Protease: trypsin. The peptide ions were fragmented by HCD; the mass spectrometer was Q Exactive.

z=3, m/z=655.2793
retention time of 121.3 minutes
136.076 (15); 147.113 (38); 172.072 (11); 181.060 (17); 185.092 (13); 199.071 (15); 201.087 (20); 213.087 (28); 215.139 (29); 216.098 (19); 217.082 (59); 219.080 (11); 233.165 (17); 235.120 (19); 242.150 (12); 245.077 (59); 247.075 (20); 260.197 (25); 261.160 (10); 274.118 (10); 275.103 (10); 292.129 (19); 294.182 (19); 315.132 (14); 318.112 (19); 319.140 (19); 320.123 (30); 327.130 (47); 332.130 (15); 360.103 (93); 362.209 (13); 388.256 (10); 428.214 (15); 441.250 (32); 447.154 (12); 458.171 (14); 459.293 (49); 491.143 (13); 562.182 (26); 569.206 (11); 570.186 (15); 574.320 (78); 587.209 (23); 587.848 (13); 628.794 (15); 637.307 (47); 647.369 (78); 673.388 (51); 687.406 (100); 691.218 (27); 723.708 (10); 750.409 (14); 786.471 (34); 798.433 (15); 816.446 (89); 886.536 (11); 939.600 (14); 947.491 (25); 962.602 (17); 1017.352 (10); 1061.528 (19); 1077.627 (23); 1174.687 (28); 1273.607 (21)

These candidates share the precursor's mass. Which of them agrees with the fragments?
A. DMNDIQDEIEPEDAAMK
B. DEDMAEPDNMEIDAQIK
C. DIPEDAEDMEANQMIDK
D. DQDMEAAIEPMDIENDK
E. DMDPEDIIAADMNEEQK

Option B: DEDMAEPDNMEIDAQIK. The number of matched b and y ions is 2 for A, 17 for B, 1 for C, 1 for D and 2 for E.

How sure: 99%
Ions assigned: y(1) = 147.113 | PD-CO internal = 185.092 | AE internal = 201.087 | PD internal = 213.087 | a(2) = 217.082 | DM-CO internal = 219.080 | QI internal = 242.150 | b(2) = 245.077 | DM internal = 247.075 | y(2) = 260.197 | DAQ internal = 315.132 | DMA internal = 318.112 | PDN internal = 327.130 | MAE internal = 332.130 | b(3) = 360.103 | y(3) = 388.256 | IDAQ internal = 428.214 | EDMA internal = 447.154 | PDNM internal = 458.171 | y(4) = 459.293 | b(4) = 491.143 | b(5) = 562.182 | y(5) = 574.320 | PDNME internal = 587.209 | y(11)-NH3++ = 628.794 | y(11)++ = 637.307 | y(6) = 687.406 | b(6) = 691.218 | y(7)-H2O = 798.433 | y(7) = 816.446 | y(8) = 947.491 | b(9) = 1017.352 | y(9) = 1061.528 | y(11) = 1273.607